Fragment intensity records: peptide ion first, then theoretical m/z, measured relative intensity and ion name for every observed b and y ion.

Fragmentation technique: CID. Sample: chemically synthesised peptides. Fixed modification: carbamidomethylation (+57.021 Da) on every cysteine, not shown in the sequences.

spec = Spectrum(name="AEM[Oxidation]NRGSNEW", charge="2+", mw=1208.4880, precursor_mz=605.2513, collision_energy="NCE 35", mz_array=[201.0870, 205.0972, 334.1397, 348.1224, 438.6851, 448.1827, 462.1653, 503.2064, 505.2114, 535.2147, 569.7327, 592.2361, 618.2664, 675.2879, 748.3373, 762.3199, 862.3802, 876.3629, 1005.4055, 1009.4156], intensity_array=[47, 302, 72, 40, 51, 104, 43, 999, 304, 27, 53, 136, 295, 74, 41, 240, 134, 400, 991, 107], label=["b2+", "y1+", "y2+", "b3+", "b8++", "y3+", "b4+", "b9++", "y8++", "y4+", "y9++", "y5+", "b5+", "b6+", "y6+", "b7+", "y7+", "b8+", "b9+", "y8+"])

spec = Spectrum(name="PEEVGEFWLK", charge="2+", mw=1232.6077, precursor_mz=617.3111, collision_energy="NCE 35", mz_array=[227.1026, 260.1969, 356.1452, 390.2080, 439.7422, 446.2762, 455.2137, 504.2635, 512.2351, 568.7848, 593.3446, 641.2777, 722.3872, 779.4086, 788.3461, 878.4771, 974.4254, 1007.5197, 1087.5095, 1136.5623], intensity_array=[300, 45, 384, 1, 3, 87, 303, 1, 20, 5, 238, 93, 92, 999, 70, 556, 91, 996, 112, 256], label=["b2+", "y2+", "b3+", "y6++", "y7++", "y3+", "b4+", "y8++", "b5+", "y9++", "y4+", "b6+", "y5+", "y6+", "b7+", "y7+", "b8+", "y8+", "b9+", "y9+"])

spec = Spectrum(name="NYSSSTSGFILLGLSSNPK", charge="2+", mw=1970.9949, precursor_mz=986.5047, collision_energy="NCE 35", mz_array=[278.1135, 358.2085, 365.1456, 445.2405, 452.1776, 464.7767, 521.3188, 532.2725, 539.2096, 623.3637, 640.2573, 645.3566, 702.3781, 717.4036, 727.2893, 784.3108, 804.4356, 815.4622, 847.9516, 928.5462, 929.4833, 931.3792, 1041.6302, 1044.4633, 1157.5474, 1188.6987, 1245.7201, 1270.6313, 1327.6528, 1332.7522, 1433.7998, 1440.7369, 1520.8319, 1527.7689, 1607.8639, 1614.8010, 1694.8960, 1728.8439, 1825.8967], intensity_array=[12, 53, 15, 81, 13, 1, 17, 279, 17, 23, 36, 124, 999, 2, 32, 31, 35, 465, 167, 760, 140, 105, 384, 175, 181, 156, 505, 282, 61, 394, 222, 183, 147, 86, 138, 34, 123, 132, 4], label=["b2+", "y3+", "b3+", "y4+", "b4+", "y9++", "y10++", "y5+", "b5+", "y12++", "b6+", "y6+", "y7+", "y14++", "b7+", "b8+", "y16++", "y8+", "y17++", "y9+", "y18++", "b9+", "y10+", "b10+", "b11+", "y11+", "y12+", "b12+", "b13+", "y13+", "y14+", "b14+", "y15+", "b15+", "y16+", "b16+", "y17+", "b17+", "b18+"])

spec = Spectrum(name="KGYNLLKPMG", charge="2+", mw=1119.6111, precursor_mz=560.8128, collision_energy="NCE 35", mz_array=[186.1237, 207.0798, 273.1594, 288.6606, 304.1326, 329.7014, 345.2027, 349.1870, 386.7229, 409.2502, 432.2275, 457.7766, 463.2299, 468.2546, 523.2968, 545.3116, 576.3140, 658.3956, 689.3981, 772.4386, 817.4930, 914.5458, 935.5019, 992.5234, 1045.5863], intensity_array=[12, 49, 1, 2, 744, 3, 6, 25, 14, 3, 195, 125, 27, 10, 349, 101, 105, 59, 460, 59, 999, 10, 51, 238, 1], label=["b2+", "y2+", "y5++", "b5++", "y3+", "y6++", "b6++", "b3+", "y7++", "b7++", "y4+", "b8++", "b4+", "y8++", "b9++", "y5+", "b5+", "y6+", "b6+", "y7+", "b7+", "b8+", "y8+", "y9+", "b9+"])

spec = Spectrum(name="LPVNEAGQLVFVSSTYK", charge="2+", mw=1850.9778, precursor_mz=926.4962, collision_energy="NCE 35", mz_array=[310.1761, 310.2125, 411.2238, 424.2554, 498.2558, 522.2922, 553.2980, 585.2878, 586.3215, 614.8323, 624.3351, 650.3508, 681.3566, 684.3563, 771.8936, 809.4152, 821.4278, 831.4247, 869.9542, 930.4931, 1021.5677, 1043.5771, 1168.6361, 1171.6357, 1228.6572, 1267.7045, 1299.6943, 1354.7366, 1428.7369, 1441.7686, 1542.7799, 1542.8163, 1641.8483, 1705.8795, 1738.9010], intensity_array=[90, 90, 65, 66, 168, 11, 175, 713, 147, 8, 133, 14, 43, 326, 17, 215, 34, 999, 564, 227, 290, 468, 157, 206, 976, 175, 754, 37, 212, 10, 354, 354, 119, 18, 5], label=["y2+", "b3+", "y3+", "b4+", "y4+", "y9++", "b5+", "y5+", "y10++", "y11++", "b6+", "y12++", "b7+", "y6+", "y14++", "b8+", "y15++", "y7+", "y16++", "y8+", "b10+", "y9+", "b11+", "y10+", "y11+", "b12+", "y12+", "b13+", "y13+", "b14+", "y14+", "b15+", "y15+", "b16+", "y16+"])

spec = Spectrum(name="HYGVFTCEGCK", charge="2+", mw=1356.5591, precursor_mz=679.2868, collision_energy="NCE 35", mz_array=[301.1295, 307.1435, 327.1227, 353.1714, 358.1510, 364.1649, 377.6465, 433.1867, 451.1808, 457.2194, 493.2075, 497.7080, 526.2188, 529.2257, 604.2878, 606.2341, 610.7574, 653.2382, 705.3355, 754.2858, 865.3661, 901.3542, 994.4088, 1000.4227, 1051.4302, 1057.4441, 1211.4608, 1220.5074], intensity_array=[400, 21, 7, 3, 43, 68, 5, 189, 14, 160, 29, 16, 13, 11, 100, 20, 96, 105, 31, 145, 23, 449, 103, 106, 42, 999, 65, 269], label=["b2+", "y2+", "y5++", "b6++", "b3+", "y3+", "y6++", "b7++", "y7++", "b4+", "y4+", "b8++", "b9++", "y9++", "b5+", "b10++", "y10++", "y5+", "b6+", "y6+", "b7+", "y7+", "b8+", "y8+", "b9+", "y9+", "b10+", "y10+"])

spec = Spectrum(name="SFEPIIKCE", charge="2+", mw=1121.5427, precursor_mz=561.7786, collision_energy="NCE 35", mz_array=[235.1077, 275.1387, 308.0911, 331.6807, 364.1503, 380.2071, 408.2367, 436.1860, 444.7284, 461.2031, 488.2520, 518.2626, 549.2701, 574.2871, 662.3542, 687.3712, 759.4069, 815.4662, 888.4495, 975.4968], intensity_array=[260, 1, 83, 13, 258, 74, 8, 383, 111, 10, 18, 6, 110, 41, 22, 213, 999, 34, 151, 36], label=["b2+", "y4++", "y2+", "y5++", "b3+", "y6++", "b7++", "y3+", "y7++", "b4+", "b8++", "y8++", "y4+", "b5+", "y5+", "b6+", "y6+", "b7+", "y7+", "b8+"])

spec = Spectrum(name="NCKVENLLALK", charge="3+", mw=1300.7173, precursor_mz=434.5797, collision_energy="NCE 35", mz_array=[130.6021, 147.1128, 166.1206, 202.0916, 222.6627, 251.6257, 260.1969, 275.0808, 279.2047, 316.1471, 331.2340, 336.2262, 373.1685, 400.7475, 403.1758, 444.3181, 450.2816, 486.2526, 502.2442, 514.3292, 521.7711, 557.4021, 578.3132, 594.3445, 631.2868, 671.4450, 745.3298, 800.4876, 858.4138, 899.5560, 971.4979, 1027.6510, 1042.5350], intensity_array=[32, 65, 4, 2, 86, 4, 96, 162, 55, 79, 762, 57, 85, 48, 64, 999, 100, 77, 37, 619, 78, 182, 28, 690, 57, 178, 63, 38, 40, 19, 1, 1, 8], label=["y2++", "y1+", "y3++", "b3++", "y4++", "b4++", "y2+", "b2+", "y5++", "b5++", "y3+", "y6++", "b6++", "y7++", "b3+", "y4+", "y8++", "b8++", "b4+", "y9++", "b9++", "y5+", "b10++", "y10++", "b5+", "y6+", "b6+", "y7+", "b7+", "y8+", "b8+", "y9+", "b9+"])

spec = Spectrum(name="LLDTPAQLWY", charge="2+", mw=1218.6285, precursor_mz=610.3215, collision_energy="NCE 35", mz_array=[182.0812, 227.1754, 342.2024, 368.1605, 443.2500, 481.2445, 540.3028, 680.3402, 739.3985, 777.3930, 852.4825, 878.4407, 993.4677, 1038.5619, 1106.5516], intensity_array=[193, 73, 97, 453, 684, 471, 22, 20, 647, 720, 725, 83, 44, 999, 2], label=["y1+", "b2+", "b3+", "y2+", "b4+", "y3+", "b5+", "y5+", "b7+", "y6+", "b8+", "y7+", "y8+", "b9+", "y9+"])

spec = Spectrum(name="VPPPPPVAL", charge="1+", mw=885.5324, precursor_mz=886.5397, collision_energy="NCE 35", mz_array=[294.1812, 302.2074, 391.2340, 399.2602, 488.2867, 496.3130, 585.3395, 593.3657, 684.4079, 690.4185, 755.4450, 787.4713], intensity_array=[5, 1, 10, 8, 15, 153, 5, 103, 15, 999, 73, 113], label=["b3+", "y3+", "b4+", "y4+", "b5+", "y5+", "b6+", "y6+", "b7+", "y7+", "b8+", "y8+"])

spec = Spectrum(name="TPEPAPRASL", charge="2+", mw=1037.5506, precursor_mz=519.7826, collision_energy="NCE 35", mz_array=[199.1077, 219.1339, 272.1661, 290.1711, 307.6847, 328.1503, 356.2110, 375.2007, 410.7192, 420.7323, 425.2031, 446.2722, 454.2352, 469.2587, 496.2402, 543.3250, 593.2930, 614.3621, 711.4148, 749.3940, 820.4312, 840.4574, 907.4632, 937.5101], intensity_array=[171, 21, 24, 6, 20, 271, 88, 6, 8, 31, 5, 23, 37, 236, 41, 218, 3, 57, 999, 3, 6, 141, 7, 3], label=["b2+", "y2+", "y5++", "y3+", "y6++", "b3+", "y7++", "b7++", "b8++", "y8++", "b4+", "y4+", "b9++", "y9++", "b5+", "y5+", "b6+", "y6+", "y7+", "b7+", "b8+", "y8+", "b9+", "y9+"])

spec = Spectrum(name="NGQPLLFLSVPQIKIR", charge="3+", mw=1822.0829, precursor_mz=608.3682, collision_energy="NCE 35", mz_array=[172.0717, 175.1190, 265.1947, 288.2030, 300.1302, 329.2239, 377.7503, 397.1830, 416.2980, 427.2845, 470.8005, 510.2671, 527.3426, 529.3820, 600.8768, 623.3511, 657.4188, 657.4406, 713.9609, 754.4934, 762.4872, 768.4509, 770.4196, 824.9929, 826.5165, 855.0273, 883.5036, 940.5938, 970.5356, 1053.6779, 1069.6040], intensity_array=[3, 1, 11, 1, 91, 1, 6, 1, 1, 8, 8, 4, 17, 1, 20, 2, 12, 12, 12, 4, 999, 1, 2, 1, 43, 25, 1, 1, 1, 1, 1], label=["b2+", "y1+", "y4++", "y2+", "b3+", "y5++", "y6++", "b4+", "y3+", "y7++", "y8++", "b5+", "y9++", "y4+", "y10++", "b6+", "y11++", "y5+", "y12++", "y6+", "y13++", "b14++", "b7+", "b15++", "y14++", "y15++", "b8+", "y8+", "b9+", "y9+", "b10+"])